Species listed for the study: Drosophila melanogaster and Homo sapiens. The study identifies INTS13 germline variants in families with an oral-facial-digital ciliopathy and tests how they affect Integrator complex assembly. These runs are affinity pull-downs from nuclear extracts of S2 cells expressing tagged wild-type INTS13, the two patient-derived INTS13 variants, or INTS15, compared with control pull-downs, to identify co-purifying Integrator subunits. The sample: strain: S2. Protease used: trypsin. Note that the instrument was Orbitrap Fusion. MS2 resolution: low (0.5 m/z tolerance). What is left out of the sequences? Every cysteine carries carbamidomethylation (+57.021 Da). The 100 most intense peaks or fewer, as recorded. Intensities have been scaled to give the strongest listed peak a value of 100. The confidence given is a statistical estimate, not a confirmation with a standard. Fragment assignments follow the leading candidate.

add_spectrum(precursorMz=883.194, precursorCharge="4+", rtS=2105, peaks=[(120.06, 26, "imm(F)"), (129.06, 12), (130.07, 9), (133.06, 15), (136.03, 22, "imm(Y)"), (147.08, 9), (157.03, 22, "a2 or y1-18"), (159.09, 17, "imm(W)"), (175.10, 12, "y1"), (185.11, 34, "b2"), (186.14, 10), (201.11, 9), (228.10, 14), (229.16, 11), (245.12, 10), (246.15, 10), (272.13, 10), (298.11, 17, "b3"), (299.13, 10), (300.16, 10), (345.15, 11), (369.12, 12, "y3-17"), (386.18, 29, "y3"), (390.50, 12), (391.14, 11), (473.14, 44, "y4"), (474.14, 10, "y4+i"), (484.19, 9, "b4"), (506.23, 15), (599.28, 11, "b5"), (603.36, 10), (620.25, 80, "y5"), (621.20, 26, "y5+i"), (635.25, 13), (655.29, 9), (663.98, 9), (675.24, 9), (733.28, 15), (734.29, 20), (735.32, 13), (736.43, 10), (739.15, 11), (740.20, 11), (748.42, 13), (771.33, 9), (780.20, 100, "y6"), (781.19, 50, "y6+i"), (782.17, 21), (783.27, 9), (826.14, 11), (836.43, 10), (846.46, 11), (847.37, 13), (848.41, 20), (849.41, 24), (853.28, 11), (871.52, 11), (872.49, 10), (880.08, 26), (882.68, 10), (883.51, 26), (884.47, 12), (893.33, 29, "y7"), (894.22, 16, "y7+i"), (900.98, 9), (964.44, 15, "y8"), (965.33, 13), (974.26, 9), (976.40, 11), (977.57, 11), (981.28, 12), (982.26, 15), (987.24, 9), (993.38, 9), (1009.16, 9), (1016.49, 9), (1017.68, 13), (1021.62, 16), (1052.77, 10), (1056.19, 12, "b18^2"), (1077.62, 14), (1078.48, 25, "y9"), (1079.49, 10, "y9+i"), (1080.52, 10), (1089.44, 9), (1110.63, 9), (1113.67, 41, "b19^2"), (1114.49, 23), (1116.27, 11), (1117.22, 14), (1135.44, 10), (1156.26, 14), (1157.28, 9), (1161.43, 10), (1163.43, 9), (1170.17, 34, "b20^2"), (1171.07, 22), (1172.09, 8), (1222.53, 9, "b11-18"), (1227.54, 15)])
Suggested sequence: ALLWDLNDGKNLYTLEHNDIINALCFSPNR
Certainty: 0.99
Other possibilities: none close
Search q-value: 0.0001 | Species: Drosophila melanogaster